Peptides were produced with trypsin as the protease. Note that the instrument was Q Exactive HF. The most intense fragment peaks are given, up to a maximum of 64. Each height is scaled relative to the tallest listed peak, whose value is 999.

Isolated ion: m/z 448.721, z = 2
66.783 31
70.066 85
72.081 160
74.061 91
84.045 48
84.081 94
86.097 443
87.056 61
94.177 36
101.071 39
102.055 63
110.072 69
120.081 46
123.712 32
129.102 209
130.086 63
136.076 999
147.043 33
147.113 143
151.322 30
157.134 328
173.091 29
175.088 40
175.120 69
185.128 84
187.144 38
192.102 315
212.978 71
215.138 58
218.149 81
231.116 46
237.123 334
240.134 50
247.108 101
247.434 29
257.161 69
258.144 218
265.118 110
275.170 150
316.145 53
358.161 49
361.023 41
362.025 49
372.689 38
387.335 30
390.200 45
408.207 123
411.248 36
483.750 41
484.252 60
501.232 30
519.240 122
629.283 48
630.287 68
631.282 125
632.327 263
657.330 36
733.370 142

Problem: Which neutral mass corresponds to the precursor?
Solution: Neutral mass = 2 × (m/z − 1.00728) = 895.427 Da.

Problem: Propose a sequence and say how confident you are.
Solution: YTLEDQK (very strong)

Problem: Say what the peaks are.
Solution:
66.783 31 n/a
70.066 85 n/a
72.081 160 n/a
74.061 91 T immonium
84.045 48 E-H2O immonium
84.081 94 K-NH3 immonium
86.097 443 L/I immonium
87.056 61 n/a
94.177 36 n/a
101.071 39 Q immonium
102.055 63 E immonium
110.072 69 n/a
120.081 46 n/a
123.712 32 n/a
129.102 209 y1-H2O
130.086 63 y1-NH3
136.076 999 Y immonium
147.043 33 n/a
147.113 143 y1
151.322 30 n/a
157.134 328 n/a
173.091 29 n/a
175.088 40 n/a
175.120 69 n/a
185.128 84 n/a
187.144 38 int TL-CO
192.102 315 n/a
212.978 71 n/a
215.138 58 int TL
218.149 81 n/a
231.116 46 n/a
237.123 334 a2
240.134 50 n/a
247.108 101 b2-H2O
247.434 29 n/a
257.161 69 y2-H2O
258.144 218 y2-NH3
265.118 110 b2
275.170 150 y2
316.145 53 n/a
358.161 49 int LED
361.023 41 n/a
362.025 49 n/a
372.689 38 n/a
387.335 30 n/a
390.200 45 y3
408.207 123 n/a
411.248 36 n/a
483.750 41 n/a
484.252 60 n/a
501.232 30 y4-H2O
519.240 122 y4
629.283 48 n/a
630.287 68 n/a
631.282 125 n/a
632.327 263 y5
657.330 36 n/a
733.370 142 y6

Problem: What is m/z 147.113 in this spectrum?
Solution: m/z: 147.113 | Ion: y1 | Description: the last residue (K), charge 1+

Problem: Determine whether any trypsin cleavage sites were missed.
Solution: None were missed.